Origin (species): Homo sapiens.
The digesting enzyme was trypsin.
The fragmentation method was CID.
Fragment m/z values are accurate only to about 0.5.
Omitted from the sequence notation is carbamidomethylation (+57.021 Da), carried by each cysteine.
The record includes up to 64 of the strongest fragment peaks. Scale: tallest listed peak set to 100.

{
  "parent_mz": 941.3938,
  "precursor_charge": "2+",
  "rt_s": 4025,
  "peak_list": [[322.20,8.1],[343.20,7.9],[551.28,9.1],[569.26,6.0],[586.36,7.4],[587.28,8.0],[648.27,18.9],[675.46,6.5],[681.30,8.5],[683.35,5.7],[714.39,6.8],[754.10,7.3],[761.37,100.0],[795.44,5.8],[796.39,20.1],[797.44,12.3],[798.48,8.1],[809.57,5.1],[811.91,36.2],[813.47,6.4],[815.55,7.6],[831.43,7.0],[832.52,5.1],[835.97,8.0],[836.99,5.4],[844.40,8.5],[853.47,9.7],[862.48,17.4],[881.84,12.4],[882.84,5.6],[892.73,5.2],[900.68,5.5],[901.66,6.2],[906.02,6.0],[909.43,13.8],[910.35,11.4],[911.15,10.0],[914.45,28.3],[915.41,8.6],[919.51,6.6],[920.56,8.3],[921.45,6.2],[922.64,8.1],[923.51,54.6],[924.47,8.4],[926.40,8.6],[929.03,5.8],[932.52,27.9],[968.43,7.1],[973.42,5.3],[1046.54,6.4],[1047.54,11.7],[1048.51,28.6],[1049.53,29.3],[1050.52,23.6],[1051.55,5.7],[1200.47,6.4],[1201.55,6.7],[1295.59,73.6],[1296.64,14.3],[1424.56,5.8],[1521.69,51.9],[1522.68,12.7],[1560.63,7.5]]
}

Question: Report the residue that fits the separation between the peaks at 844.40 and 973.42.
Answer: They sit 129.02 apart, and that matches glutamate (E) (residue mass 129.04).

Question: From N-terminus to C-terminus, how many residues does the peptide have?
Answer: Residue count: 16.

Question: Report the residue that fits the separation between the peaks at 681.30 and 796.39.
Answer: The observed gap, 115.09, agrees with the residue mass of aspartate (D), 115.03.

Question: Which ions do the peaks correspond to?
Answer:
  322.20 y2
  681.30 y5
  796.39 y6
  909.43 y7
  1295.59 y10
  648.27 y10(2+)
  1424.56 y11
  1521.69 y12
  761.37 y12(2+)
  811.91 y13(2+)
  862.48 y14(2+)
  587.28 b6
  844.40 b8
  973.42 b9
  1201.55 b11
  1560.63 b14
  853.47 y14-18(2+)
  343.20 b4-18
  569.26 b6-18
  932.52 precursor-18(2+)
  797.44 y6 iso1
  1296.64 y10 iso1
  1522.68 y12 iso1

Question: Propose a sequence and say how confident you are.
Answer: SATTPEPCELDDEDFR - 0.99

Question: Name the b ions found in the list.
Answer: b6, b8, b9, b11 and b14.

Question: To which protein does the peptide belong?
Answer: Monocyte differentiation antigen CD14 (CD14, P08571), residues 18 to 33.

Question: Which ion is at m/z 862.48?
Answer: m/z 862.48, ion y14(2+), the last 14 residues (TTPEPCELDDEDFR), charge 2+.

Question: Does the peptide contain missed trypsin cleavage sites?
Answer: No, none.